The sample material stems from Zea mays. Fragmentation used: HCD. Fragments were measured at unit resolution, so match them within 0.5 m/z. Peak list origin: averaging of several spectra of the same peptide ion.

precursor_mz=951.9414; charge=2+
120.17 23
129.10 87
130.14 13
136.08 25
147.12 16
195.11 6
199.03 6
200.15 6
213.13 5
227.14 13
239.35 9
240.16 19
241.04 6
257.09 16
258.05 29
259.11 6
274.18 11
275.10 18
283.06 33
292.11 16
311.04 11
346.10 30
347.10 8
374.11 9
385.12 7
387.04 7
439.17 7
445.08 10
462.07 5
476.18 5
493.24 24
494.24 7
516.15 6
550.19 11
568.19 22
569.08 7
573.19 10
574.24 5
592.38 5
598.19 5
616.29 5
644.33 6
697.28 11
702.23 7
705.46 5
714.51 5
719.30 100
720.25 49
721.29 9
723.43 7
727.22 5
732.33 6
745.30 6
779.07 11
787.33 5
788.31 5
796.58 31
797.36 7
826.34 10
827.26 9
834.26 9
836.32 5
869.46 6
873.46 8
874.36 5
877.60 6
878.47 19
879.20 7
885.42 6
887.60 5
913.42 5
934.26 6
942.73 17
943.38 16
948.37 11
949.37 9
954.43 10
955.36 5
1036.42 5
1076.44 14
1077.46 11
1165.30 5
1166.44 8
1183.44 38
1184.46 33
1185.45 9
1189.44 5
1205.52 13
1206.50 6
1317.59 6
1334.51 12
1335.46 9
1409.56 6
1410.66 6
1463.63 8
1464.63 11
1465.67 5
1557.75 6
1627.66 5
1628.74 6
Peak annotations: y1 +K at 147.12; y2 +Q at 275.10; y3 +A at 346.10; y4 +F at 493.24; y6 +PE at 719.30; y7 +D at 834.26; y8 +N[Deamidated] at 949.37; y9 +K at 1077.46; y12 +EEE at 1464.63; y13(2+) +K at 796.58; y14(2+) +Y at 878.47; b2 +FY at 311.04; b3 +K at 439.17; b4 +E at 568.19; b5 +E at 697.28; b6 +E at 826.34; b7 +K at 954.43; b12 at 1557.75; b13 +A at 1628.74; y1-H2O at 129.10; y2-H2O at 257.09; y2-NH3 at 258.05; y4-NH3 at 476.18; y6-NH3 at 702.23; y10-NH3 at 1189.44; y11-H2O at 1317.59; b4-H2O at 550.19; b9-H2O at 1166.44; a2 at 283.06; precursor-H2O(2+) at 942.73; imm Y at 136.08; y4 isotope at 494.24; b4 isotope at 569.08; y6 isotope at 720.25; b7 isotope at 955.36; y12 isotope at 1465.67
Proposed sequence: FYKEEEKN[Deamidated]DPEFAQK
Confidence: 98%
Other possibilities: nothing close
Calculated mass: 1901.8683 Da
Intensity explained: 55%
Backbone bonds with an ion: 13 of 14